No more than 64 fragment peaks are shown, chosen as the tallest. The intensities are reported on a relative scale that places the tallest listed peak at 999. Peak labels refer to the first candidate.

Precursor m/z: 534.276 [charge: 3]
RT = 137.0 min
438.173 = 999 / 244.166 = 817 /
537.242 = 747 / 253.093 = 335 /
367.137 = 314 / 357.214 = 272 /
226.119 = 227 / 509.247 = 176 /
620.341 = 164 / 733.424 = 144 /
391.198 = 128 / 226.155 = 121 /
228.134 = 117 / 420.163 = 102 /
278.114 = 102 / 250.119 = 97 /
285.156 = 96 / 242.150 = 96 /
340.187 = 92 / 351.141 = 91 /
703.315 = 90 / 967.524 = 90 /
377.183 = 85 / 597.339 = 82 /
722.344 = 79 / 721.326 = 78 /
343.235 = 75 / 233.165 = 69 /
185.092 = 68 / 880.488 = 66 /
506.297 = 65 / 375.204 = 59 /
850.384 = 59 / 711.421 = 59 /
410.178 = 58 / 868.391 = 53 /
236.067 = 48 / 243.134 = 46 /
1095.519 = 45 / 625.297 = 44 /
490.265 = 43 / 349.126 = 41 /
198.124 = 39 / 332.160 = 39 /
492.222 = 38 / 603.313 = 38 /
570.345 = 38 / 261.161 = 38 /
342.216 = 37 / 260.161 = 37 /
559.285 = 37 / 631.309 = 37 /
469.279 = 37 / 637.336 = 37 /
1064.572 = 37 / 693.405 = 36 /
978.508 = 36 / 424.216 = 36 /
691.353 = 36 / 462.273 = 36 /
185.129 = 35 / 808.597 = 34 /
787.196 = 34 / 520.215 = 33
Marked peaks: 185.092 [internal PS]; 226.155 [y2-H2O]; 228.134 [internal LN]; 233.165 [internal FL-CO]; 244.166 [y2]; 250.119 [internal NY-CO]; 253.093 [b2]; 261.161 [internal FL]; 278.114 [internal NY]; 285.156 [internal NAV]; 332.160 [internal PSF]; 343.235 [y3]; 349.126 [b3-H2O]; 367.137 [b3]; 375.204 [internal FLN]; 377.183 [internal NYV]; 391.198 [internal LNY]; 410.178 [a4]; 420.163 [b4-H2O]; 438.173 [b4]; 490.265 [internal LNYV]; 506.297 [y4]; 509.247 [a5]; 520.215 [b5-NH3]; 537.242 [b5]; 559.285 [internal PSFLN]; 603.313 [y5-NH3]; 620.341 [y5]; 703.315 [b7-H2O]; 721.326 [b7]; 733.424 [y6]; 850.384 [b8-H2O]; 868.391 [b8]; 880.488 [y7]; 967.524 [y8]; 1064.572 [y9]; 1095.519 [b10]
Best candidate: DHNAVPSFLNYVPK, very high
Modified residues: none; Chemical formula: C74H109N19O21; Theoretical neutral mass: 1599.8045 Da; Cleavages seen: 11 of 13; Source protein: Methionine aminopeptidase (map, Q8KAJ2); Location: 50-63; Protein's organism: Chlorobaculum tepidum; Measured neutral mass: 1599.806 Da
Probable second peptide in the scan: LAGAGVQIPQI (2+), giving 185.129 [b2]; 242.150 [b3]; 260.161 [y2]; 357.214 [y3]; 469.279 [b6]; 597.339 [b7]

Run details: The sample comes from Chlorobaculum tepidum TLS. Experimental condition: material: whole cell lysate; time: 40 hours post incubation. The peptides result from digestion with trypsin. Fragmentation used: HCD.